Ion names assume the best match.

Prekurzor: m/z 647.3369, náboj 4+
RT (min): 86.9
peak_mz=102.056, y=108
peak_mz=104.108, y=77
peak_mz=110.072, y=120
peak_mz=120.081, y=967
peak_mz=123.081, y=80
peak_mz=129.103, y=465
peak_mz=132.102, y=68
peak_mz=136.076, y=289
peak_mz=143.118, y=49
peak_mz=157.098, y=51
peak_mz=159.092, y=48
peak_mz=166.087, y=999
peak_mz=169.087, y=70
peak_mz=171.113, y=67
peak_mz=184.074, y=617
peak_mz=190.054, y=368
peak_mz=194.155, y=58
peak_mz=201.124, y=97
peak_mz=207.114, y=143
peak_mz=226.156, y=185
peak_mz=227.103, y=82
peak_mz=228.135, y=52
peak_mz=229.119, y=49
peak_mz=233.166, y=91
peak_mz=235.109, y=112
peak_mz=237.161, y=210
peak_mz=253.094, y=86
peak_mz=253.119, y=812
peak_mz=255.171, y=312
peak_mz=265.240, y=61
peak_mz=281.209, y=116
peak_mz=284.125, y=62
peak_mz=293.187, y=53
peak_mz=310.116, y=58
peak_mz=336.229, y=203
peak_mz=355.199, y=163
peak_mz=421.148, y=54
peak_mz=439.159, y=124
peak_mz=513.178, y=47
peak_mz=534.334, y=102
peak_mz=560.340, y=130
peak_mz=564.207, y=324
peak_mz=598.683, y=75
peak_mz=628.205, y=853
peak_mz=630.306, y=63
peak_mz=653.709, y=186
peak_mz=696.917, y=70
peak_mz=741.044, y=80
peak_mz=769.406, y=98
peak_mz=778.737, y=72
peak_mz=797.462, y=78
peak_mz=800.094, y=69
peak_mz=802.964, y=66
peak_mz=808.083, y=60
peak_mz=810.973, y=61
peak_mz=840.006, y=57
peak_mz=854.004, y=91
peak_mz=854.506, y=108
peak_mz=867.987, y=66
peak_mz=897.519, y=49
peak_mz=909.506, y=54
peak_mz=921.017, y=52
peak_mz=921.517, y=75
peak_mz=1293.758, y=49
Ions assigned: 166.087 is y1 +F, 253.119 is y2 +S, 802.964 is y14^2, 653.709 is y17^3 +PKE, 190.054 is b1 +(ac)-M(ox), 513.178 is b4 +EGH, 628.205 is b5 +D, 741.044 is b19^3, 778.737 is b20^3 +L, 235.109 is y2-H2O, 560.340 is y10-H2O^2, 564.207 is b5-CH4SO, 143.118 is IG-CO internal, 171.113 is IG internal, 201.124 is LS internal, 226.156 is PK internal, 227.103 is EP internal, 228.135 is IGG internal, 253.094 is HD internal, 310.116 is GHD internal, 355.199 is PKE internal, 439.159 is EGHD internal, 102.056 is imm. E, 110.072 is imm. H, 120.081 is imm. F
Assignment: (ac)-M(ox)EGHDPKEPEQLRKLFIGGLSF, 0.90
Precursor mass error: +9.1 ppm; Explained intensity: 58%; Bonds covered: 7 of 21; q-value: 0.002; Source protein: Heterogeneous nuclear ribonucleoprotein A3 (Gm6793, B2RXM2); Residues: 1-22; Precursor neutral mass: 2585.318 Da; Residues whose order the peaks leave open: E2-H4, P6-E8, P9-G19

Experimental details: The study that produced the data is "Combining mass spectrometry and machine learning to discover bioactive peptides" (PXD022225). The specimen is from Mus musculus. The sample: material: brain; strain: C57BL/KS; genotype: Lepr db/+; health: lean control; time: age 15 weeks. No protease was used to prepare these peptides. Precursors were fragmented using HCD.